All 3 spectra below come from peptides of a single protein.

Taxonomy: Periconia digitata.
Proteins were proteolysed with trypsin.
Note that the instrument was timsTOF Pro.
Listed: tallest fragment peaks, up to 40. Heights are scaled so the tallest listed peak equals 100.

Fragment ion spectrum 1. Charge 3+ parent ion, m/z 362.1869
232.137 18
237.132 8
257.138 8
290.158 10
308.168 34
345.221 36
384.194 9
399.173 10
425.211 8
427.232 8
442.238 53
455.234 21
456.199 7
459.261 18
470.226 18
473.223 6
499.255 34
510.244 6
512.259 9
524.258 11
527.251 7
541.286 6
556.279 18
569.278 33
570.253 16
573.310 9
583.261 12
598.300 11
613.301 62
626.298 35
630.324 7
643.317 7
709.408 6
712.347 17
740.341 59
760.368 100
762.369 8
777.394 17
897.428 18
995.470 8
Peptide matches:
1. AVHFGGGNIGR - near certain
Annotation:
m/z 760.368: y8-NH3
m/z 613.301: y7-NH3
m/z 740.341: b8
m/z 442.238: y4-NH3
m/z 345.221: y3
m/z 626.298: b7
m/z 499.255: y5-NH3
m/z 308.168: b3
m/z 569.278: b6
m/z 455.234: b4
m/z 459.261: y4
m/z 897.428: y9-NH3
m/z 556.279: y6-NH3
m/z 232.137: y2
m/z 777.394: y8
m/z 712.347: a8
m/z 598.300: a7
m/z 290.158: b3-H2O
m/z 399.173: internal HFGG
m/z 512.259: b5
m/z 573.310: y6
m/z 237.132: internal VH
m/z 630.324: y7
m/z 541.286: a6

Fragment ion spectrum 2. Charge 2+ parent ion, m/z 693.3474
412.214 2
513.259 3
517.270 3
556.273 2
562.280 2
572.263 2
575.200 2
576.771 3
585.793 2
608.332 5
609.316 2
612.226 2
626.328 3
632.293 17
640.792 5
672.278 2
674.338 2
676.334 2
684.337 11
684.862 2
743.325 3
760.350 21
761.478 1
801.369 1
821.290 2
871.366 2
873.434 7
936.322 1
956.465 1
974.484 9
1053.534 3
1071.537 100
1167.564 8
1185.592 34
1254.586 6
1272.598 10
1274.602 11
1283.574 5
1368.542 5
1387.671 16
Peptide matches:
1. ISNPTLQDNVER - near certain
Annotation:
m/z 1071.537: y9
m/z 1185.592: y10
m/z 760.350: y6
m/z 632.293: y5
m/z 684.337: parent-H2O 2+
m/z 1272.598: y11
m/z 974.484: y8
m/z 1167.564: y10-H2O
m/z 873.434: y7
m/z 1254.586: y11-H2O
m/z 608.332: b6-H2O
m/z 517.270: y4
m/z 513.259: b5
m/z 743.325: y6-NH3
m/z 1053.534: y9-H2O
m/z 609.316: b6-NH3
m/z 412.214: b4
m/z 956.465: y8-H2O

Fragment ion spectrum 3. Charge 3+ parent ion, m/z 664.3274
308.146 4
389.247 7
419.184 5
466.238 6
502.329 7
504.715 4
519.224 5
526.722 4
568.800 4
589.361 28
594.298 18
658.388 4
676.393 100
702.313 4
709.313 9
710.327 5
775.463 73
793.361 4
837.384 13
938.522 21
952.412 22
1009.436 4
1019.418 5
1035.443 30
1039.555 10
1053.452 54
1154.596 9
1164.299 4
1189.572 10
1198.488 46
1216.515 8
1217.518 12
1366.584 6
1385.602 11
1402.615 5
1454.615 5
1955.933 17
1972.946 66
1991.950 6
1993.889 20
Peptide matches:
1. HGISAQDQDTYVSSIITR - near certain
Annotation:
m/z 676.393: y6
m/z 775.463: y7
m/z 1053.452: b10
m/z 1198.488: b11-H2O
m/z 1035.443: b10-H2O
m/z 589.361: y5
m/z 952.412: b9
m/z 938.522: y8
m/z 594.298: b6
m/z 837.384: b8
m/z 1385.602: b13-NH3
m/z 1154.596: y10
m/z 709.313: b7
m/z 1216.515: b11
m/z 389.247: y3
m/z 502.329: y4
m/z 466.238: b5
m/z 1402.615: b13
m/z 793.361: b15-NH3 2+
m/z 568.800: y10-H2O 2+
m/z 658.388: y6-H2O

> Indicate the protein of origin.
Mannitol-1-phosphate 5-dehydrogenase (PDIGIT_LOCUS10693, A0A9W4XR37).

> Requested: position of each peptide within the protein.
AVHFGGGNIGR (7-17), HGISAQDQDTYVSSIITR (267-284), ISNPTLQDNVER (285-296).

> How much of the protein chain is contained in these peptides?
They cover 41 of 389 residues (11%).